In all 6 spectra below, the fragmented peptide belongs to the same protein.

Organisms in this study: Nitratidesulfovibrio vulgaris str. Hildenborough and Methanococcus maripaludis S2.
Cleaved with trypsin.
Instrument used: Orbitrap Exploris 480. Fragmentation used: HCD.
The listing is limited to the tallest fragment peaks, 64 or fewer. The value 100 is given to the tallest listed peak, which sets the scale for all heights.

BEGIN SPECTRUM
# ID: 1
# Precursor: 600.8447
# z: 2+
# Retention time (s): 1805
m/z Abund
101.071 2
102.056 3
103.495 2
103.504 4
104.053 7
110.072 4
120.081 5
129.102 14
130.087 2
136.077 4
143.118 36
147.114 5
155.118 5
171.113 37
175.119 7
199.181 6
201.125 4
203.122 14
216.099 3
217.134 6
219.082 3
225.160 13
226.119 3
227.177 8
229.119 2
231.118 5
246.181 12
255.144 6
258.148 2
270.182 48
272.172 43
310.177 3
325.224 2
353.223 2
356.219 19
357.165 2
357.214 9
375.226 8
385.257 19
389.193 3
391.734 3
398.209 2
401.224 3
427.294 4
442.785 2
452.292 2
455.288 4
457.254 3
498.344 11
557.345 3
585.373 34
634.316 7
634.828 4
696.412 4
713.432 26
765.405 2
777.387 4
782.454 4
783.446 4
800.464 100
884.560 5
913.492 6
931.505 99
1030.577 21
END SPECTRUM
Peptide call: GLVMSQSLLPR, near certain, 99%
Fragment ions: 101.071 [Imm-Q] | 104.053 [Imm-M] | 143.118 [a(2)+] | 171.113 [b(2)+] | 175.119 [y(1)+] | 199.181 [int LL-CO] | 201.125 [int SL] | 203.122 [int VM-CO] | 216.099 [int SQ] | 219.082 [int MS] | 227.177 [int LL] | 231.118 [int VM] | 255.144 [y(2)-NH3+] | 270.182 [b(3)+] | 272.172 [y(2)+] | 385.257 [y(3)+] | 391.734 [y(7)-H2O++] | 401.224 [b(4)+] | 457.254 [y(8)-H2O++] | 498.344 [y(4)+] | 585.373 [y(5)+] | 696.412 [y(6)-NH3+] | 713.432 [y(6)+] | 782.454 [y(7)-H2O+] | 800.464 [y(7)+] | 913.492 [y(8)-H2O+] | 931.505 [y(8)+] | 1030.577 [y(9)+]

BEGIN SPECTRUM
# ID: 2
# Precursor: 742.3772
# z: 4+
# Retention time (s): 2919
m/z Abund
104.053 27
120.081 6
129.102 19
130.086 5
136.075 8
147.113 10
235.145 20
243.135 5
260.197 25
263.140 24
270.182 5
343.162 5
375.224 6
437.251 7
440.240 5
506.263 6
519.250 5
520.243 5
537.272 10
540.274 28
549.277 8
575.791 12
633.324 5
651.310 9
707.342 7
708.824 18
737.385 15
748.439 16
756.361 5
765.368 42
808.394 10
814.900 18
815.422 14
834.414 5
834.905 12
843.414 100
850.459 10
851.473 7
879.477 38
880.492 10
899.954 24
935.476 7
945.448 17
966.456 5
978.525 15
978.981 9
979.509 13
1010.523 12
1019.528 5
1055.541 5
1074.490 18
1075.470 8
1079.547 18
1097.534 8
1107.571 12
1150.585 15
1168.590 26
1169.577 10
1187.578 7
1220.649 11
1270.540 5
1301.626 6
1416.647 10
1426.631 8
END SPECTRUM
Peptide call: ISVHPTLMMSALGVIDNIEHTNSMDLK, near certain, 99%
Fragment ions: 104.053 [Imm-M] | 129.102 [y(1)-H2O+] | 130.086 [y(1)-NH3+] | 147.113 [y(1)+] | 243.135 [int IE] | 260.197 [y(2)+] | 270.182 [int LGV] | 343.162 [int IDN] | 375.224 [y(3)+] | 437.251 [b(4)+] | 440.240 [b(8)++] | 506.263 [y(4)+] | 540.274 [b(10)-H2O++] | 549.277 [b(10)++] | 575.791 [b(11)-H2O++] | 651.310 [y(11)++] | 707.342 [y(6)+] | 708.824 [y(12)++] | 748.439 [b(7)+] | 756.361 [y(13)-H2O++] | 765.368 [y(13)++] | 808.394 [y(7)+] | 814.900 [y(14)++] | 834.414 [y(15)-H2O++] | 834.905 [y(15)-NH3++] | 843.414 [y(15)++] | 879.477 [b(8)+] | 899.954 [y(16)++] | 935.476 [y(17)++] | 945.448 [y(8)+] | 978.981 [y(18)++] | 1010.523 [b(9)+] | 1074.490 [y(9)+] | 1079.547 [b(10)-H2O+] | 1150.585 [b(11)-H2O+] | 1168.590 [b(11)+] | 1169.577 [y(10)-H2O+] | 1187.578 [y(10)+] | 1301.626 [y(11)+] | 1416.647 [y(12)+]
Probable co-eluting peptide: YVIEGALSIKDQF, charge 2, m/z 741.90; its peaks: 263.140 [b(2)+] | 633.324 [b(6)+] | 737.385 [y(6)+] | 978.525 [y(9)+] | 1107.571 [y(10)+] | 1220.649 [y(11)+]

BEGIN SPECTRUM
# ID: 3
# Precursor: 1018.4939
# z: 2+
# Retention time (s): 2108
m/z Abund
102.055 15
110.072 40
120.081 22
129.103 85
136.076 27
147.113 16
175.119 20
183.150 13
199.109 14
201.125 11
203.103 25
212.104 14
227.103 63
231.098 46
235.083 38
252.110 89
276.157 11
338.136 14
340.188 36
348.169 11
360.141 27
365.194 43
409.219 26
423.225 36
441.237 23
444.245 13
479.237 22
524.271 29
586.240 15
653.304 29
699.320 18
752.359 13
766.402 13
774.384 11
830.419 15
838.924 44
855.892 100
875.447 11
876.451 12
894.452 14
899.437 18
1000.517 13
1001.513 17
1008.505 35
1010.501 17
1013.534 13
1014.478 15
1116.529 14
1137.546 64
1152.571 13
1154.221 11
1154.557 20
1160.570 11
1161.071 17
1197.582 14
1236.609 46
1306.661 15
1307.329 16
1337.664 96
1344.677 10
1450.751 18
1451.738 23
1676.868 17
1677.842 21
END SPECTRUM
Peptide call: TEEPEITVENQLETFEK, near certain, 99%
Fragment ions: 102.055 [Imm-E] | 120.081 [Imm-F] | 129.103 [y(1)-H2O+] | 147.113 [y(1)+] | 203.103 [a(2)+] | 231.098 [b(2)+] | 276.157 [y(2)+] | 340.188 [int PEI] | 360.141 [b(3)+] | 423.225 [y(3)+] | 441.237 [int PEIT] | 524.271 [y(4)+] | 586.240 [b(5)+] | 699.320 [b(6)+] | 766.402 [y(6)+] | 830.419 [y(14)-NH3++] | 838.924 [y(14)++] | 876.451 [y(7)-H2O+] | 894.452 [y(7)+] | 899.437 [b(8)+] | 1008.505 [y(8)+] | 1137.546 [y(9)+] | 1236.609 [y(10)+] | 1337.664 [y(11)+] | 1450.751 [y(12)+]

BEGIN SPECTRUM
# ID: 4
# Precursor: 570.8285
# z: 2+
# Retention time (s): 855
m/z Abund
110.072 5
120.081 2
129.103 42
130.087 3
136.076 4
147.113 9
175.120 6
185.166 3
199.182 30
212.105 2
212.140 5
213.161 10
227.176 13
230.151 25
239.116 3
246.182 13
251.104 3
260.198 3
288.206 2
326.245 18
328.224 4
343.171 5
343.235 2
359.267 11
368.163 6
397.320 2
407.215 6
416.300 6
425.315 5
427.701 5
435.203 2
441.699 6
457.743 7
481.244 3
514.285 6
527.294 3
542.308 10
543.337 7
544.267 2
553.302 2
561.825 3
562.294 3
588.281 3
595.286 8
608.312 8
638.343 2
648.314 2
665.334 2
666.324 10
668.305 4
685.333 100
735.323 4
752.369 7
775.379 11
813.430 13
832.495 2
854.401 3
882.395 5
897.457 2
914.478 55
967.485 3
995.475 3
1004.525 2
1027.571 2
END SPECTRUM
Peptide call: LITKPYSYR, near certain, 99%
Fragment ions: 136.076 [Imm-Y] | 175.120 [y(1)+] | 199.182 [a(2)+] | 212.140 [int TK-H2O] | 227.176 [b(2)+] | 230.151 [int TK] | 251.104 [int YS] | 328.224 [b(3)+] | 343.171 [y(5)++] | 343.235 [int ITK] | 407.215 [y(6)++] | 457.743 [y(7)++] | 514.285 [y(8)++] | 561.825 [precursor-H2O++] | 588.281 [y(4)+] | 668.305 [y(5)-NH3+] | 685.333 [y(5)+] | 813.430 [y(6)+] | 897.457 [y(7)-NH3+] | 914.478 [y(7)+] | 1027.571 [y(8)+]

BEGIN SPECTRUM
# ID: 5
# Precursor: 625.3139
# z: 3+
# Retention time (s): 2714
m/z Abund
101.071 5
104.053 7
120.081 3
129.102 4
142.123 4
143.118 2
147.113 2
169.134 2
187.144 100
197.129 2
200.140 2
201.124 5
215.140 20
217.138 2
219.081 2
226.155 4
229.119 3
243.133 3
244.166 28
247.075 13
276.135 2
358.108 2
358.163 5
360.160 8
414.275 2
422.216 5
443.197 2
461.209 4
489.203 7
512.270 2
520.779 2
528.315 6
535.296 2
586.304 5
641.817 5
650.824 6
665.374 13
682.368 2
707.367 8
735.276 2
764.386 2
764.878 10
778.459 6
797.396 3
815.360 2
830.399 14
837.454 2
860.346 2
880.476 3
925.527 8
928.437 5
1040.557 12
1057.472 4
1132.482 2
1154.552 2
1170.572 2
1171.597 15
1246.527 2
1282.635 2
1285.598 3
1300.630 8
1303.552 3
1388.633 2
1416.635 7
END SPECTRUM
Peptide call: TIMDLEMDFLHNGLPK, near certain, 99%
Fragment ions: 104.053 [Imm-M] | 120.081 [Imm-F] | 129.102 [y(1)-H2O+] | 147.113 [y(1)+] | 187.144 [a(2)+] | 197.129 [b(2)-H2O+] | 201.124 [int DL-CO] | 215.140 [b(2)+] | 219.081 [int MD-CO] | 226.155 [y(2)-H2O+] | 229.119 [int DL] | 243.133 [int LE] | 244.166 [y(2)+] | 247.075 [int MD] | 358.163 [int DLE] | 360.160 [int IMD] | 414.275 [y(4)+] | 422.216 [int LHNG] | 443.197 [b(4)-H2O+] | 461.209 [b(4)+] | 489.203 [int MDLE] | 512.270 [y(9)-NH3++] | 520.779 [y(9)++] | 528.315 [y(5)+] | 586.304 [y(10)++] | 641.817 [y(11)-H2O++] | 650.824 [y(11)++] | 665.374 [y(6)+] | 707.367 [y(12)++] | 764.878 [y(13)++] | 778.459 [y(7)+] | 830.399 [y(14)++] | 925.527 [y(8)+] | 1040.557 [y(9)+] | 1171.597 [y(10)+] | 1282.635 [y(11)-H2O+] | 1300.630 [y(11)+]

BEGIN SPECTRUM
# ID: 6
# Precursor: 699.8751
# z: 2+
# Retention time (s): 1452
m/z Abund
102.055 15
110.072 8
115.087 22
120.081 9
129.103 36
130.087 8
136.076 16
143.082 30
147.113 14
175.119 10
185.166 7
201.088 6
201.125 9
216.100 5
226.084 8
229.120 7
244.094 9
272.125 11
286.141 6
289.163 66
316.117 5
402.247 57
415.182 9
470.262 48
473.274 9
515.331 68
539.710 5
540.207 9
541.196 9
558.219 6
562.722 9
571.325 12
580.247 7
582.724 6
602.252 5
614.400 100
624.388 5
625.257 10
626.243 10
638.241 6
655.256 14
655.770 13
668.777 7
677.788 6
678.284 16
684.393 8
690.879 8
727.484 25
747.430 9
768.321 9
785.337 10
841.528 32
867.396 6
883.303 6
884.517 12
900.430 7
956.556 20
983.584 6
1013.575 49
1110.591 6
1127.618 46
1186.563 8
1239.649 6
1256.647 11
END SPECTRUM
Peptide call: AAENGDNIVIIGGR, near certain, 99%
Fragment ions: 102.055 [Imm-E] | 115.087 [a(2)+] | 143.082 [b(2)+] | 175.119 [y(1)+] | 201.088 [int AE] | 216.100 [int EN-CO] | 226.084 [int EN-H2O] | 244.094 [int EN] | 272.125 [b(3)+] | 289.163 [y(3)+] | 402.247 [y(4)+] | 515.331 [y(5)+] | 540.207 [b(6)-H2O+] | 558.219 [b(6)+] | 614.400 [y(6)+] | 727.484 [y(7)+] | 768.321 [b(8)-NH3+] | 785.337 [b(8)+] | 841.528 [y(8)+] | 956.556 [y(9)+] | 1013.575 [y(10)+] | 1110.591 [b(11)+] | 1127.618 [y(11)+]

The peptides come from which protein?
Phosphoribosylformylglycinamidine synthase subunit PurL (purL, Q6M0T9, Methanococcus maripaludis).

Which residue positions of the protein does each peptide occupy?
AAENGDNIVIIGGR (439-452), TIMDLEMDFLHNGLPK (598-613), LITKPYSYR (616-624), TEEPEITVENQLETFEK (625-641), GLVMSQSLLPR (693-703), ISVHPTLMMSALGVIDNIEHTNSMDLK (795-821).

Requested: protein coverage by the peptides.
94 of 989 residues, which is 10%.